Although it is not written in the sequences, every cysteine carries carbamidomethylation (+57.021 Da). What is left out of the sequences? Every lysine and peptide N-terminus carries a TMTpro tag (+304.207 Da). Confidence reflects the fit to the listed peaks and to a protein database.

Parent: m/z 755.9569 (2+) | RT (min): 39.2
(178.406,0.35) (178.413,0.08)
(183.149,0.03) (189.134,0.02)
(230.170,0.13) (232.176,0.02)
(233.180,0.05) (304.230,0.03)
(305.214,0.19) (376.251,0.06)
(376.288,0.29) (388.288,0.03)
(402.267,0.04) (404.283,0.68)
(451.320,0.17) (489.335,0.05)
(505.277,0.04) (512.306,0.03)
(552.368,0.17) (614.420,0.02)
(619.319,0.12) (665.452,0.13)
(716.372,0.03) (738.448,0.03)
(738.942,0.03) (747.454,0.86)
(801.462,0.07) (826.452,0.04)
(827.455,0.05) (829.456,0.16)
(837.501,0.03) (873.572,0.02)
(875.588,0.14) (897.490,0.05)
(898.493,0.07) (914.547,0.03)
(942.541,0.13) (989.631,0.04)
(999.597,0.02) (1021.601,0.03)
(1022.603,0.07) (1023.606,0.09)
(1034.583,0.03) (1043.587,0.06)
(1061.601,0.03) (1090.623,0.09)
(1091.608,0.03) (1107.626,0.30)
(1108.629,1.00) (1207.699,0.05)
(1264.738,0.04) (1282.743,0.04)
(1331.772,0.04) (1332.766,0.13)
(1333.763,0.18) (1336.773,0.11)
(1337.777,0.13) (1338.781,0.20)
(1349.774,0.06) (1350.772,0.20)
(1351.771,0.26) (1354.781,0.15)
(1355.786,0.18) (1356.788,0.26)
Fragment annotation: y1 +R[+14.0157] at 189.134 | y10 at 826.452 | y11 +A at 897.490 | y13 +PL at 1107.626 | b1 +V at 404.283 | b3 +PL at 614.420 | a1 at 376.288 | intact tag at 305.214
Peptide call: VPLAGAAGGPGIGR[+14.0157]
Conf.: doubtful
Could also be: none close
Neutral mass: 1509.899 Da

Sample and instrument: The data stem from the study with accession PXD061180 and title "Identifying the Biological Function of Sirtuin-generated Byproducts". This sample is of Homo sapiens origin. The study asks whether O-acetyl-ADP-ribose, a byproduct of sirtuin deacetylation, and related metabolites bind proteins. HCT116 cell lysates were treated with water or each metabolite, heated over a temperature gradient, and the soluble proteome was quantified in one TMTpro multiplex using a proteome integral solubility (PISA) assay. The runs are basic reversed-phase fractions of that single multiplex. Sample conditions: strain: HCT116; material: cell lysate; extract: soluble fraction after 48-58 °C heat gradient; multiplexed treatments: water control, O-acetyl-ADP-ribose, ADP-ribose, nicotinamide, NAD, AMP (1 mM each). Digestion: trypsin. For these measurements the instrument was Orbitrap Fusion Lumos and fragmentation was done by HCD.